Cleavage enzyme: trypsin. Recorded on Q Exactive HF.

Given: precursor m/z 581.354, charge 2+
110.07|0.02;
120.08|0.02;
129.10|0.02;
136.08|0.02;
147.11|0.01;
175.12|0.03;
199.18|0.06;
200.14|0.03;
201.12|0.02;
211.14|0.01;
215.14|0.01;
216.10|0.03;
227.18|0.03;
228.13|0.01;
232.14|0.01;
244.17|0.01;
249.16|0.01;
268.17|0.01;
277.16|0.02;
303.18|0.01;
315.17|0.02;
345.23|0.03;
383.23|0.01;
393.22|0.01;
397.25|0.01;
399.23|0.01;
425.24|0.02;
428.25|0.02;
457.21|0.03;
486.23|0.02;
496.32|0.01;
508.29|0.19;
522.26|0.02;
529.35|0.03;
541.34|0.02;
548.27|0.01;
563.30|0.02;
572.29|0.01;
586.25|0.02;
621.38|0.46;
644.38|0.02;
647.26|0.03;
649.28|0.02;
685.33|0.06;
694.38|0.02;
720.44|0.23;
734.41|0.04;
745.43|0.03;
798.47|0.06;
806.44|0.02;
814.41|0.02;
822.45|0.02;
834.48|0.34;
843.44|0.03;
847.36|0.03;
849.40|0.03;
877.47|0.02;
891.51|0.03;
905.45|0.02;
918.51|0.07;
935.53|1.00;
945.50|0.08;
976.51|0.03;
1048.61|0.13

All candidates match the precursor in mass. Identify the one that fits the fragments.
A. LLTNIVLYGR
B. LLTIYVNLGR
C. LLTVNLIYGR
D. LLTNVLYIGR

D
b and y ions with a match: 8 for A, 7 for B, 9 for C and 11 for D.

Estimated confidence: 99%
Peak labels: immonium Y (136.08), y1 (175.12), a2 (199.18), int. LT (215.14), int. TN (216.10), b2 (227.18), y2 (232.14), int. LY-CO (249.16), int. LY (277.16), int. TNV (315.17), y3 (345.23), b4-NH3 (425.24), int. LTNV (428.25), y4 (508.29), b5 (541.34), y5 (621.38), y6 (720.44), y7 (834.48), y8-NH3 (918.51), y8 (935.53), y9 (1048.61)